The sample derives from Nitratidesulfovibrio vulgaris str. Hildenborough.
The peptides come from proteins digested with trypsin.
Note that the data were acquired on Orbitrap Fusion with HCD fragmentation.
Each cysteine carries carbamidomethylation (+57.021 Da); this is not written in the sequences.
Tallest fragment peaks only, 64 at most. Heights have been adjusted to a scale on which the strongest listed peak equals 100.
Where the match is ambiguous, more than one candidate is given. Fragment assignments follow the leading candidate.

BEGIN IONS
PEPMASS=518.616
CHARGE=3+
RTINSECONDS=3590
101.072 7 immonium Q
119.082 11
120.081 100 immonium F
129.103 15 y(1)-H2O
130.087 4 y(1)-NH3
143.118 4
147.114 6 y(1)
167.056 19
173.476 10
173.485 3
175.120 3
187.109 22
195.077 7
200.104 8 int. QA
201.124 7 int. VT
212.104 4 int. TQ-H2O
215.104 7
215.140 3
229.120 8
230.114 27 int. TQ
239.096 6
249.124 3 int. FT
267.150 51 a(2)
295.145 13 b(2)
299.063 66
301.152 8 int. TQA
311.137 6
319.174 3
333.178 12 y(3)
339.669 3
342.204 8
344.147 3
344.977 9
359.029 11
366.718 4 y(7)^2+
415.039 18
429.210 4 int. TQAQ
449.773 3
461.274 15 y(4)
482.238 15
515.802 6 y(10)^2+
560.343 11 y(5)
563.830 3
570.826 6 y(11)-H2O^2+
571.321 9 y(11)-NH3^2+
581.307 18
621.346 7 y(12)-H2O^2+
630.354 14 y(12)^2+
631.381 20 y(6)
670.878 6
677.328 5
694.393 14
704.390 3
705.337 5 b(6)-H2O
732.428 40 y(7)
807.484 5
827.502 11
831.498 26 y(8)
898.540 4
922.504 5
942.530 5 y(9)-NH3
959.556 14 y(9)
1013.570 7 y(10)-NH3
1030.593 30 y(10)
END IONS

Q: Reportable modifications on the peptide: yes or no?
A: No.

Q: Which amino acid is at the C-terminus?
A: It is lysine (K).

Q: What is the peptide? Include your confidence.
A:
* FFTQAQVTAVKGEK, confident

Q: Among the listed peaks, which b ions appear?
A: b2.

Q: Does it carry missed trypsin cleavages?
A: Total missed: 1 (after K11).

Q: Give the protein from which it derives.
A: Heterodisulfide reductase, putative (DVU_0848, Q72DT1), residues 73 to 86.

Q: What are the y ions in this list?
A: y1, y3, y4, y5, y6, y7, y8, y9, y10 and y12.